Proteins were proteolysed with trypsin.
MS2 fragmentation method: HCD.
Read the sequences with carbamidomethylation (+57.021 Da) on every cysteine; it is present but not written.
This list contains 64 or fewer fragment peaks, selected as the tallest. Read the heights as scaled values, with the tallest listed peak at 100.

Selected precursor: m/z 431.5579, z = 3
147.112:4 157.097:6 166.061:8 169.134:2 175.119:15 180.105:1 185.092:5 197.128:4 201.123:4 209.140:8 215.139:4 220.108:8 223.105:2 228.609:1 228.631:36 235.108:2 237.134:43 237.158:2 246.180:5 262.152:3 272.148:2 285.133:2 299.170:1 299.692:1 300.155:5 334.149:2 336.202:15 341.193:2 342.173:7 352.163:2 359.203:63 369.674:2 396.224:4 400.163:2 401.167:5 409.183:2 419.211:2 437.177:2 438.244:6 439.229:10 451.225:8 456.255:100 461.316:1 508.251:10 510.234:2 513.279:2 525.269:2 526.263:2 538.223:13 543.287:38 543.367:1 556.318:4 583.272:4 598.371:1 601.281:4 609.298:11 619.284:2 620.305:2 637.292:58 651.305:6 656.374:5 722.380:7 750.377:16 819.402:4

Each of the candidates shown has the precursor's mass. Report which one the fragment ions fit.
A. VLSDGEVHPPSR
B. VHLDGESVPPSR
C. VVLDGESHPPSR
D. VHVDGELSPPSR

Selected: D, VHVDGELSPPSR. Matched b and y ions stand at 8 for A, 10 for B, 7 for C and 16 for D.

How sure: 0.99
Fragment annotation:
175.12,y1
262.15,y2
359.20,y3
180.11,y3++
456.26,y4
228.63,y4++
543.29,y5
272.15,y5++
656.37,y6
237.13,b2
336.20,b3
451.23,b4
508.25,b5
637.29,b6
750.38,b7
419.21,b8++
341.19,y3-H2O
342.17,y3-NH3
438.24,y4-H2O
439.23,y4-NH3
526.26,y5-NH3
619.28,b6-H2O
819.40,b8-H2O
209.14,a2
609.30,a6
722.38,a7
157.10,internal SP-CO
185.09,internal SP
201.12,internal LS
300.16,internal GEL
352.16,internal HVD
401.17,internal VDGE
409.18,internal HVDG